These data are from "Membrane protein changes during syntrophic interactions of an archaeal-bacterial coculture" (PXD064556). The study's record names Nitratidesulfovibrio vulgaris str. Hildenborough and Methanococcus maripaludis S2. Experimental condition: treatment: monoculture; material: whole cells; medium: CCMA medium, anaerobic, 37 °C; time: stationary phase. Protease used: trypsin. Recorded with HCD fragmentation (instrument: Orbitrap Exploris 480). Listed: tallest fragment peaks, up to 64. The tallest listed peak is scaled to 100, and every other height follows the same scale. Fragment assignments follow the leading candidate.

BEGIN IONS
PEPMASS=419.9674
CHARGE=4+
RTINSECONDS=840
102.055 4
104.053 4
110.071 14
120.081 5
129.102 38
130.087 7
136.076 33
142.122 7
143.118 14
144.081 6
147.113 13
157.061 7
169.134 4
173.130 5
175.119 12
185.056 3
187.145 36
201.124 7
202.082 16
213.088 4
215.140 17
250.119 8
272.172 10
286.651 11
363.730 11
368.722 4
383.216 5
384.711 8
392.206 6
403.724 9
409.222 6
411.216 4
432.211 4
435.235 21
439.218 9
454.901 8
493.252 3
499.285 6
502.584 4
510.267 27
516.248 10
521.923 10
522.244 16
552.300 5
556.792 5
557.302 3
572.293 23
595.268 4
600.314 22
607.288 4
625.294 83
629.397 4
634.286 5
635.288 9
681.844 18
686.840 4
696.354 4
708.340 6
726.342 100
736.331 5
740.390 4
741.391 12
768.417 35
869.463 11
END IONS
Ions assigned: 768.417 y6, 136.076 Y immonium, 572.293 y4, 600.314 y10++, 435.235 y3, 681.844 y11++, 110.071 H immonium, 175.119 y1, 286.651 y4++, 869.463 y7, 272.172 y2, 521.923 y13+++, 384.711 y6++, 454.901 y11+++, 201.124 b2, 499.285 y8++, 556.792 y9++, 173.130 a2, 432.211 int(SDKT)
Sequences that fit:
1) LSNYSDKTPVHYPR, probability 0.99
Mods: none | Molecular formula: C75H113N21O23 | Calculated mass: 1675.8318 Da | Explained intensity: 32% | Source protein: LysR family member (MMP0033, Q6M184) | Location: 145-158 | Protein's organism: Methanococcus maripaludis